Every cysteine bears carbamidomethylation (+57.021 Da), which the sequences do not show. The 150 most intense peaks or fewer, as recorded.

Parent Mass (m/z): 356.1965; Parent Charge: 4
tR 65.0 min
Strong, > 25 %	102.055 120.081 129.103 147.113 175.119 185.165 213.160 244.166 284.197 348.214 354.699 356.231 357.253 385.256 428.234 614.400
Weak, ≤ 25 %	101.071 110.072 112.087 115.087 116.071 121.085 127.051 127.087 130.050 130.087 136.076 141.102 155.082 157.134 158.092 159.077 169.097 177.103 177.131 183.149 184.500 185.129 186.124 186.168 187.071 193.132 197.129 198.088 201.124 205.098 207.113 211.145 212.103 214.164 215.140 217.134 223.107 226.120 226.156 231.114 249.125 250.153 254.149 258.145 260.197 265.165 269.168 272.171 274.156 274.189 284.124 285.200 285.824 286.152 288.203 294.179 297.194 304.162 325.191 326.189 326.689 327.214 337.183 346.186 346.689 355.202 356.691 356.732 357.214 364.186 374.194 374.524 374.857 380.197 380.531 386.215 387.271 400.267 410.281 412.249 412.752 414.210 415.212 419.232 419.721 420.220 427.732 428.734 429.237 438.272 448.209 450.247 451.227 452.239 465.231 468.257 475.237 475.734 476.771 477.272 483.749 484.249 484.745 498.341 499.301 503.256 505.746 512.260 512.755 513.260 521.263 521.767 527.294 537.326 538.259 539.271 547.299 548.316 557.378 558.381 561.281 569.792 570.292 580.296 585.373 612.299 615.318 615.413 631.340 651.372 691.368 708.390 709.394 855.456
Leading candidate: VLAPGEFGNHRPK, probability 99%
PTMs: none
Molecular formula: C64H100N20O17
Precursor error: -0.4 ppm
Explained intensity: 45%
Bond coverage: 11 of 12
Protein match: BMP-2-inducible protein kinase (BMP2K, Q9NSY1)
Measured neutral mass: 1420.757 Da
Labelled peaks: 102.055: immonium E | 110.072: immonium H | 112.087: immonium R-NH3 | 120.081: immonium F | 121.085: immonium F 13C | 129.103: y1-H2O | 130.087: y1-NH3 | 147.113: y1 | 185.165: a2 | 186.168: a2 13C | 213.160: b2 | 214.164: b2 13C | 226.120: int. APG | 226.156: y2-H2O | 244.166: y2 | 269.168: y4 2+ | 284.124: int. PGE | 284.197: b3 | 285.200: b3 13C | 285.824: y7 3+ | 326.189: y5 2+ | 326.689: y5 2+ 13C | 346.186: y6-NH3 2+ | 346.689: y6-NH3 2+ 13C | 380.197: y10 3+ | 380.531: y10 3+ 13C | 400.267: y3 | 419.721: y7-NH3 2+ | 420.220: y7-NH3 2+ 13C | 428.234: y7 2+ | 428.734: y7 2+ 13C | 429.237: y7 2+ 13C2 | 438.272: b5 | 465.231: int. GNHR | 483.749: y8-H2O 2+ | 484.249: y8-H2O 2+ 13C | 512.260: y9-H2O 2+ | 512.755: y9-NH3 2+ | 513.260: y9-NH3 2+ 13C | 521.263: y9 2+ | 521.767: y9 2+ 13C | 537.326: y4 | 561.281: y10-NH3 2+ | 569.792: y10 2+ | 570.292: y10 2+ 13C | 651.372: y5 | 691.368: y6-NH3 | 708.390: y6 | 709.394: y6 13C | 855.456: y7

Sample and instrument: The sample analysed here came from Homo sapiens. Recorded for this sample: material: high-grade serous ovarian tumour tissue; clinical group: high-grade serous ovarian cancer. Proteins were cut into peptides with trypsin. Fragmentation method: HCD.